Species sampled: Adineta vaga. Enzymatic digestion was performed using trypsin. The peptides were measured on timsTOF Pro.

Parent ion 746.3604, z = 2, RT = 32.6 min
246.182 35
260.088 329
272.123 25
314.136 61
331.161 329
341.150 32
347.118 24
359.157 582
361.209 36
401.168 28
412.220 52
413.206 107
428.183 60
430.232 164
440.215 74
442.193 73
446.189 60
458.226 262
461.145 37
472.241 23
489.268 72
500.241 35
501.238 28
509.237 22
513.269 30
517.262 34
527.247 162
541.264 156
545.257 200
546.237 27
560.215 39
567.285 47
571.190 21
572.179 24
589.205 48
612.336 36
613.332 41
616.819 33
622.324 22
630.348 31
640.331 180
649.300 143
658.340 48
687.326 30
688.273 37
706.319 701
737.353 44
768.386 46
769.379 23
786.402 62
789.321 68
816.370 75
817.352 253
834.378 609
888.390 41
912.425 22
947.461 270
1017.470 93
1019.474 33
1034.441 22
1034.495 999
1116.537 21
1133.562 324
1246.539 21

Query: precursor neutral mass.
1490.706 Da, obtained as 2 × (m/z − 1.00728).

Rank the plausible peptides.
#1 SGDVVSIQGC[Carbamidomethyl]QDVK (99%)

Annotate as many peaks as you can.
1034.495 y9 | 706.319 y6 | 834.378 y7 | 359.157 b4 | 331.161 a4 | 260.088 b3 | 1133.562 y10 | 947.461 y8 | 458.226 b5 | 817.352 y7-NH3 | 545.257 b6 | 640.331 b7-H2O | 430.232 a5 | 527.247 b6-H2O | 649.300 y5 | 1017.470 y9-NH3 | 816.370 y7-H2O | 440.215 b5-H2O | 489.268 y4 | 786.402 b8 | 658.340 b7 | 567.285 y10^2 | 768.386 b8-H2O | 737.353 p-H2O^2 | 461.145 int GC[Carbamidomethyl]QD | 361.209 y3 | 246.182 y2 | 517.262 a6 | 616.819 y11^2 | 630.348 a7 | 272.123 int GDV | 472.241 y4-NH3 | 769.379 b8-NH3 | 509.237 y9-NH3^2 | 1116.537 y10-NH3 | 1246.539 b12

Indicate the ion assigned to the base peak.
That peak, m/z 1034.495, is y9: the last 9 residues (SIQGCQDVK), charge 1+.